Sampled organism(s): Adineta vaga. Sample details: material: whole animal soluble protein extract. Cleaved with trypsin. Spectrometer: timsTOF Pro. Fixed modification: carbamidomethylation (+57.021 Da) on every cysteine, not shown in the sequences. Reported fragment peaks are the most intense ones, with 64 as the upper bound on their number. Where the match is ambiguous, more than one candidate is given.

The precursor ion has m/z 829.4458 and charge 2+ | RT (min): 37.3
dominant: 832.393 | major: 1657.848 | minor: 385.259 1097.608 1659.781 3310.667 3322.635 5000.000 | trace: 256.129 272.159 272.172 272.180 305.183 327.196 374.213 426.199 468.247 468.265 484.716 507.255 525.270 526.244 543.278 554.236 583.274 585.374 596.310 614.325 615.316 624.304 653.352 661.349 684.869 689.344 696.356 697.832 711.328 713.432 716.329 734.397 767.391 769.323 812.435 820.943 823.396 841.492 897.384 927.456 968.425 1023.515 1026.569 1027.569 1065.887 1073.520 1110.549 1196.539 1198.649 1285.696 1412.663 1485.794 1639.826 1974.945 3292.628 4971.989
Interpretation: TATVSTAGQQQSLIPR, almost certain, 99%
Explained intensity: 23%
Bond coverage: 11 of 15
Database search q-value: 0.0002
Neutral mass: 1656.877 Da
Fragment matches: 256.129 [b3-H2O], 272.159 [int(ATV)], 272.172 [y2], 385.259 [y3], 543.278 [b6-H2O], 585.374 [y5], 614.325 [b7-H2O], 661.349 [a8], 689.344 [b8], 713.432 [y6], 734.397 [y14-H2O^2+], 820.943 [p-NH3^2+], 841.492 [y7], 927.456 [b10-H2O], 1026.569 [y9], 1073.520 [b11], 1097.608 [y10], 1198.649 [y11], 1285.696 [y12], 1485.794 [y14]